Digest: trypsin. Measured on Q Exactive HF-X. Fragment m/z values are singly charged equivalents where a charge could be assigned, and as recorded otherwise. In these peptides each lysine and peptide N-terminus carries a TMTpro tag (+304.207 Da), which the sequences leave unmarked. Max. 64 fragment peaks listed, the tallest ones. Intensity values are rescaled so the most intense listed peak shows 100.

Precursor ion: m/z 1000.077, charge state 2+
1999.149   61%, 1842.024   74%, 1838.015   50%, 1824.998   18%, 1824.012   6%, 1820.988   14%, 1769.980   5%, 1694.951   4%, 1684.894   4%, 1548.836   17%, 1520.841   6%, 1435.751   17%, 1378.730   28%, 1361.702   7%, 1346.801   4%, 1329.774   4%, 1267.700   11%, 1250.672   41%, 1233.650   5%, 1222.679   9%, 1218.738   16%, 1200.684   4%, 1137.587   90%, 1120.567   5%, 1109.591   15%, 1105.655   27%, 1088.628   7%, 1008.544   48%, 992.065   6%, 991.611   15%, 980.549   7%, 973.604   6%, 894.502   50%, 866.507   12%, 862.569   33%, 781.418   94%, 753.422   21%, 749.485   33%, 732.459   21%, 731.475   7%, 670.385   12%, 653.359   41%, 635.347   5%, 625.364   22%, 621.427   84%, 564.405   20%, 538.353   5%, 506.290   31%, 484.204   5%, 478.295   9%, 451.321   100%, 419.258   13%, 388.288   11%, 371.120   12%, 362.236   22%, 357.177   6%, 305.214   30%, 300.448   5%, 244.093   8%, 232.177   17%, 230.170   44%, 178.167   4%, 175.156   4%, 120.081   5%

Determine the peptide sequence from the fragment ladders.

The precursor appears at m/z 1000.077 with charge 2+; its neutral mass is 1998.139 Da.

The y ladder begins at 19.018 (water plus a proton) and is read from the C-terminus:
y1 451.321: +432.303 = K(+304.21)
y2 564.405: +113.084 = L/I
y3 621.427: +57.022 = G
y4 749.485: +128.058 = Q
y5 862.569: +113.084 = L/I
y6 991.611: +129.042 = E
y7 1105.655: +114.044 = N
y8 1218.738: +113.083 = L/I
y9 1346.801: +128.063 = Q
From the last y ion to the intact peptide (MH+): 652.35 = a gap, not read here

b ions in order from the N-terminus, measured from a proton (1.007):
b1 362.236: +361.229 = G with the terminal +304.21
b2 419.258: +57.022 = G
b3 506.290: +87.032 = S
b4 653.359: +147.069 = F
b5 781.418: +128.059 = Q
b6 894.502: +113.084 = L/I
b7 1008.544: +114.042 = N
b8 1137.587: +129.043 = E
b9 1250.672: +113.085 = L/I
b10 1378.730: +128.058 = Q
b11 1435.751: +57.021 = G
b12 1548.836: +113.085 = L/I
From the last b ion to the whole peptide (MH+ - H2O): 432.30 = K(+304.21)

The peptide assignment is GGSFQLNELQGLK, for which the calculated mass is 1998.140 Da. Caveat: nothing in these steps tells L from I.

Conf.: 0.99
Peak labels:
| m/z | ion |
|---|---|
| 451.32 | y1 |
| 781.42 | b5 |
| 1137.59 | b8 |
| 621.43 | y3 |
| 1999.15 | precursor |
| 894.50 | b6 |
| 1008.54 | b7 |
| 1250.67 | b9 |
| 653.36 | b4 |
| 749.49 | y4 |
| 862.57 | y5 |
| 506.29 | b3 |
| 305.21 | cleaved tag |
| 1378.73 | b10 |
| 1105.66 | y7 |
| 362.24 | b1 |
| 625.36 | a4 |
| 753.42 | a5 |
| 732.46 | y4-NH3 |
| 564.41 | y2 |
| 1435.75 | b11 |
| 1548.84 | b12 |
| 1218.74 | y8 |
| 1109.59 | a8 |
| 991.61 | y6 |
| 419.26 | b2 |
| 866.51 | a6 |
| 478.30 | a3 |
| 1222.68 | a9 |
| 244.09 | internal NE |
| 731.48 | y4-H2O |
| 1088.63 | y7-NH3 |
| 980.55 | a7 |
| 1361.70 | b10-NH3 |
| 357.18 | internal LNE |
| 973.60 | y6-H2O |
| 1520.84 | a12 |
| 1233.65 | b9-NH3 |
| 120.08 | immonium F |
| 1120.57 | b8-NH3 |
| 635.35 | b4-H2O |
| 1346.80 | y9 |
| 1329.77 | y9-NH3 |